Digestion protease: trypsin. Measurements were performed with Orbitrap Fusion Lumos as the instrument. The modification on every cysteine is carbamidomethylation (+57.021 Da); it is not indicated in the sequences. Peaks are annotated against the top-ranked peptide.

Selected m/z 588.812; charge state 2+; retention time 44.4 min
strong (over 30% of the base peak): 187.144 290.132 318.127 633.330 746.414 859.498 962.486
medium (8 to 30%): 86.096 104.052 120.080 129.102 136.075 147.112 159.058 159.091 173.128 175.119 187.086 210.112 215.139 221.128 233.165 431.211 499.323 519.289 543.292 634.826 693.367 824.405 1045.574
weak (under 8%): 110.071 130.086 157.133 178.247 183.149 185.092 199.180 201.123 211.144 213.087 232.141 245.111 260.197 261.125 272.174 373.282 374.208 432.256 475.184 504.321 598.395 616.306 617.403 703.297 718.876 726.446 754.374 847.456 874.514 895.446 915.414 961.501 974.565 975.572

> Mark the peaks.
| m/z | ion |
|---|---|
| 175.119 | y1 +R |
| 232.141 | y2 +G |
| 432.256 | y4 +SI |
| 519.289 | y5 +S |
| 633.330 | y6 +N |
| 746.414 | y7 +I |
| 859.498 | y8 +L |
| 1045.574 | y9 +W |
| 318.127 | b2 +MW |
| 431.211 | b3 +L |
| 616.306 | y6-17 |
| 290.132 | a2 |
| 173.128 | int SI-28 |
| 201.123 | int SI |
| 86.096 | immonium L/I |
| 104.052 | immonium M |
| 159.091 | immonium W |

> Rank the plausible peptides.
MWLINSSIGR 99%

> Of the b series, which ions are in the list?
b2 and b3.

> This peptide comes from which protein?
Succinate dehydrogenase cytochrome b subunit (CLI71_01735, A0A0H5AYU7), residues 1 to 10 (shared; other genes: 4).

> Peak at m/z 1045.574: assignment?
The signal at m/z 1045.574 is annotated y9: the last 9 residues (WLINSSIGR), charge 1+.

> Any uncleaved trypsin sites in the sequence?
Zero missed sites.